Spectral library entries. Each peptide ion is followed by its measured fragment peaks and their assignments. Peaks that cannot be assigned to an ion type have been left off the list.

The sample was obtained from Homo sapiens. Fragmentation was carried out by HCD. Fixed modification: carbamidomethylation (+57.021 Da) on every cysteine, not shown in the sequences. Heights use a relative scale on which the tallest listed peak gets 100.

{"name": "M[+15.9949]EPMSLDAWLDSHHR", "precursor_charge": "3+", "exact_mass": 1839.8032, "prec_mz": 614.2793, "masses": [110.073, 159.093, 173.130, 175.120, 201.107, 201.125, 213.089, 219.081, 229.102, 249.092, 258.126, 259.077, 268.640, 277.088, 295.153, 298.122, 312.180, 316.135, 326.156, 382.696, 449.242, 475.737, 511.258, 536.274, 544.248, 568.769, 633.291, 634.275, 651.301, 668.828, 734.352, 764.386, 782.875, 827.366, 950.467, 1021.506, 1136.535, 1249.624, 1336.655], "heights": [12, 48, 12, 40, 26, 7, 7, 6, 16, 50, 5, 34, 9, 14, 6, 13, 32, 13, 5, 8, 16, 6, 11, 100, 16, 6, 6, 7, 85, 17, 8, 65, 17, 7, 41, 35, 22, 6, 14], "annotation": ["H immonium", "W immonium", "internal-SL-CO", "y1", "internal-PM-CO", "internal-SL", "b2-CH4SO", "internal-MS", "internal-PM", "a2", "internal-AW", "b2-H2O", "y4 2+", "b2", "y2-NH3", "internal-PMS-H2O", "y2", "internal-PMS", "y5 2+", "y6 2+", "y3", "y7 2+", "y8 2+", "y4", "internal-PMSLD", "y9 2+", "y5-H2O", "y5-NH3", "y5", "y11 2+", "y12 2+", "y6", "y13 2+", "b8-CH4SO", "y7", "y8", "y9", "y10", "y11"]}
Estimated probability: 99%